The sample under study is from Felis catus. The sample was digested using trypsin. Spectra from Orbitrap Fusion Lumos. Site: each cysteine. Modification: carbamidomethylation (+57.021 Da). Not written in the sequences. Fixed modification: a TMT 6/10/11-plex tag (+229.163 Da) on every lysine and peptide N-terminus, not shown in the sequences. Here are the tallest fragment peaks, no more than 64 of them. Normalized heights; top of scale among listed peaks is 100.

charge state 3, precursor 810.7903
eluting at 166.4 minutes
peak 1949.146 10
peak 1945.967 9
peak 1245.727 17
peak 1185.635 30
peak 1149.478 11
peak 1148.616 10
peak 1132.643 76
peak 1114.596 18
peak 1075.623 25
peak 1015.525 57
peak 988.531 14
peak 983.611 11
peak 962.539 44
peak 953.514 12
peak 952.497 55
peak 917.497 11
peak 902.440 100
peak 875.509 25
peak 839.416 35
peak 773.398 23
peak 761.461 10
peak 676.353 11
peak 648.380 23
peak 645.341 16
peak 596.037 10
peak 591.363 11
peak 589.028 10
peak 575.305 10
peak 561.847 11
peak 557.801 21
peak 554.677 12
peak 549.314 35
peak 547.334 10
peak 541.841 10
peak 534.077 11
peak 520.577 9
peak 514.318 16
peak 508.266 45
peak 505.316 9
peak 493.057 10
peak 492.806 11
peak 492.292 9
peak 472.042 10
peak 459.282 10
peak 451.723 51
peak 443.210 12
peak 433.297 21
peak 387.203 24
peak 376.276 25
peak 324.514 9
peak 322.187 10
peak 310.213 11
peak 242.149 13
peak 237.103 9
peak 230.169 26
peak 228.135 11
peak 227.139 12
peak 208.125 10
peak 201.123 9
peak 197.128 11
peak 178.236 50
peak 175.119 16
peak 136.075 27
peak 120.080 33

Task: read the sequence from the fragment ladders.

The precursor appears at m/z 810.7903 with charge 3+; its neutral mass is 2429.349 Da.

Series: y; read from: C-terminus; start: water plus a proton (19.018):
y1 175.119: +156.101 = R
y2 322.187: +147.068 = F
y4 492.292: +170.105 = maybe A + V, or G + L/I; order not shown
y5 549.314: +57.022 = G
y6 648.380: +99.066 = V
y7 761.461: +113.081 = L/I
y8 875.509: +114.048 = N
y9 962.539: +87.030 = S
y10 1075.623: +113.084 = L/I
y11 1132.643: +57.020 = G
y12 1245.727: +113.084 = L/I
Final y -> MH+: 1184.63 = a stretch of undetermined residues

The b series goes from the N-terminus, and its starting value is a proton (1.007):
b? 645.341: +644.334 = a stretch of undetermined residues
b? 773.398: +128.057 = Q
b? 902.440: +129.042 = E
b? 1015.525: +113.085 = L/I
b? 1114.596: +99.071 = V
b? 1185.635: +71.039 = A

What the steps support is <gap 644.334>QELVALGLSNLVG<gap 170.105>FR; they leave the rest open. Read L as L or I.

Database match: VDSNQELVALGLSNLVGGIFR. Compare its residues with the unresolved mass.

644.334 Da is (+229.16)-VDSN, whose residues add up to 644.333.
170.105 Da is GI, whose residues add up to 170.106.
Its calculated mass is 2429.348 Da, and the precursor gives 2429.349.

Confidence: almost certain
Assignments:
- imm(F), 120.080
- y1, 175.119
- internal LS, 201.123
- internal NL, 228.135
- whole tag, 230.169
- internal ALG, 242.149
- y2, 322.187
- y4, 492.292
- y5, 549.314
- b4, 645.341
- y6, 648.380
- y7, 761.461
- b5, 773.398
- y8, 875.509
- b6, 902.440
- y9, 962.539
- b7, 1015.525
- y10, 1075.623
- b8, 1114.596
- y11, 1132.643
- b9, 1185.635
- y12, 1245.727